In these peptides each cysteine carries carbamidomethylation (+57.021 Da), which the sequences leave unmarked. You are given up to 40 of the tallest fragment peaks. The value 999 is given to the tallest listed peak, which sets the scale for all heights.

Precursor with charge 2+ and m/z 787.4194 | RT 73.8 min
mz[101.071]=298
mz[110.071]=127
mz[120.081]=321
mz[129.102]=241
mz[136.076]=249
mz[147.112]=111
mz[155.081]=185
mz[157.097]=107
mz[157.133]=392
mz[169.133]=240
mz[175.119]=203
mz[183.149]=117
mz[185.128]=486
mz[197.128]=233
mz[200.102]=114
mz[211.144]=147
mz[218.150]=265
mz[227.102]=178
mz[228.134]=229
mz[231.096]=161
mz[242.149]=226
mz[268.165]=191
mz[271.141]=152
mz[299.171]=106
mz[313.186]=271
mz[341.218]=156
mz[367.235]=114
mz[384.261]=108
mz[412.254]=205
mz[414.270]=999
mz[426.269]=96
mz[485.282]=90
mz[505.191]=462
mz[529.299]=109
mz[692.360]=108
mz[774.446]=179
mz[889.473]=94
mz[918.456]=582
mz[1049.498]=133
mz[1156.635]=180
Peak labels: y1 +K at 147.11, y2 +A at 218.15, y4 +PV at 414.27, y5 +D at 529.30, y6 +Y at 692.36, y8 +PE at 918.46, y9 +M at 1049.50, b2 +AL at 185.13, b4 +VG at 341.22, b5 +A at 412.25, y1-H2O at 129.10, a2 at 157.13, a5 at 384.26, internal-VG at 157.10, internal-PV-CO at 169.13, internal-PV at 197.13, internal-PE at 227.10, internal-VGA at 228.13, internal-GAL at 242.15, internal-PVA at 268.17, internal-PEYD at 505.19, Imm-Y at 136.08
Top hit: ALVGALMPEYDPVAK
Posterior probability: 99%
Modifications: none | Calculated monoisotopic mass: 1572.8222 Da | Precursor mass error: +1.3 ppm | Bond coverage: 10 of 14 | Specificity: one end was not made by the enzyme

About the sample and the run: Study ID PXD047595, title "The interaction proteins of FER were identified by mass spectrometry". Organism: Arabidopsis thaliana. Immunoprecipitation-mass spectrometry was used to identify proteins interacting with the receptor-like kinase FERONIA in Arabidopsis, using FER-GFP transgenic plants. A control pull-down was compared with FER-GFP pull-downs at 0 h and 6 h. The protease used was trypsin. Acquisition: HCD on Q Exactive Plus.